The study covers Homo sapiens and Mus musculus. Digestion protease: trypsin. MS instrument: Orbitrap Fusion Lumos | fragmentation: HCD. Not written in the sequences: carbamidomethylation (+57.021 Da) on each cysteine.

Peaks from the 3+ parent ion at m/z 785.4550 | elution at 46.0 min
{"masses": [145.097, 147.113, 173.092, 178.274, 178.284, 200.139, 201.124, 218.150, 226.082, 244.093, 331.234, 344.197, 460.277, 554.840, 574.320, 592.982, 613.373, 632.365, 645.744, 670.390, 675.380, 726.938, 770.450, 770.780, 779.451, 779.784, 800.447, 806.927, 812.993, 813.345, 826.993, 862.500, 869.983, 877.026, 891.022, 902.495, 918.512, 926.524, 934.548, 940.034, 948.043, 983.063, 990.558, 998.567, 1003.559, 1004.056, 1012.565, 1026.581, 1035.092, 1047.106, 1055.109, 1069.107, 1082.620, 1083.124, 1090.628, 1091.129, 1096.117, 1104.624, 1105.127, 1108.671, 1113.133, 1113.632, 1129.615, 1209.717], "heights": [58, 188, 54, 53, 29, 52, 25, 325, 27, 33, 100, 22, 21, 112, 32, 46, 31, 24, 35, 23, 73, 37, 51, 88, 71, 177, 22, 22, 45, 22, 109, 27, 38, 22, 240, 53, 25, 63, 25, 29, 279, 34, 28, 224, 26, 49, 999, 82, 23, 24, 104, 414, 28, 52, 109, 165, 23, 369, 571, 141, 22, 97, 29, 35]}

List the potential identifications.
TAISLLRNLSRNLSLQNEIAK
Estimated probability: 99%
Alternatives: -

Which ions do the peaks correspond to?
  145.097 a2
  147.113 y1
  173.092 b2
  200.139 y2-H2O
  201.124 y2-NH3
  218.150 y2
  226.082 int NE-H2O
  244.093 int NE
  331.234 y3
  460.277 y4
  574.320 y5
  613.373 b11++
  670.390 b12++
  726.938 b13++
  770.450 b14++
  779.451 prec-H2O+++
  779.784 prec-NH3+++
  800.447 y14++
  826.993 b15++
  869.983 y15-NH3++
  891.022 b16++
  902.495 y8
  926.524 y16-NH3++
  948.043 b17++
  983.063 y17-NH3++
  1003.559 b18-H2O++
  1004.056 b18-NH3++
  1012.565 b18++
  1026.581 y18-NH3++
  1035.092 y18++
  1069.107 b19++
  1083.124 y19-NH3++
  1096.117 b20-NH3++
  1104.624 b20++
  1105.127 b20++ M+1
  1129.615 y10

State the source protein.
Plakophilin-2 (PKP2, Q99959, Homo sapiens), residues 748 to 768.

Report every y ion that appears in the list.
y1, y2, y3, y4, y5, y8, y10, y14 and y18.

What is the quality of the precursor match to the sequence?
From the calculated m/z, 785.4553, an error of -0.4 ppm follows.